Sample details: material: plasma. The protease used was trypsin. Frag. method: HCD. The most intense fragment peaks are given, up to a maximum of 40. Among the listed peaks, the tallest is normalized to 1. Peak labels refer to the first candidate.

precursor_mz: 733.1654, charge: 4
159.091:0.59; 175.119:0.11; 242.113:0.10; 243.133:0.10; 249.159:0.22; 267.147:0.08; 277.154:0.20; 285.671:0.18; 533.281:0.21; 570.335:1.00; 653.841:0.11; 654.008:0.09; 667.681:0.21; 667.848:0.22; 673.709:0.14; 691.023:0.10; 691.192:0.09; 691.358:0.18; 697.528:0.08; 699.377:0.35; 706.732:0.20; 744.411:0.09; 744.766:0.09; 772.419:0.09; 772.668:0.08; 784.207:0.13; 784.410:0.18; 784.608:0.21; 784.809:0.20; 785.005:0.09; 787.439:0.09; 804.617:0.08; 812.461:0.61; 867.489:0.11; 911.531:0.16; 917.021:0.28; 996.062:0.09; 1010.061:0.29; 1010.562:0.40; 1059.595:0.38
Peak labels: y1 +R (175.119), y5 (570.335), y5++ (285.671), y6 +E (699.377), y7 +I (812.461), y8 +V (911.531), b2 +IY (277.154), b15++ (867.489), b16++ +V (917.021), b17++ +W (1010.061), b17+++ (673.709), b18++ +V (1059.595), b18+++ (706.732), b20+++ +IE (787.439), a2 (249.159), int(LE) (243.133), W immonium (159.091), b17++ 13C (1010.562)
Likeliest peptide: IYLQPGRLAKHLEVDVWVIEPQGLR
Probability correct: 90%
Elemental formula: C136H217N37O35 | Precursor error: -0.4 ppm | Explained intensity: 66% | Bond coverage: 8 of 24 | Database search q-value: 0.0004 | Measured neutral mass: 2928.632 Da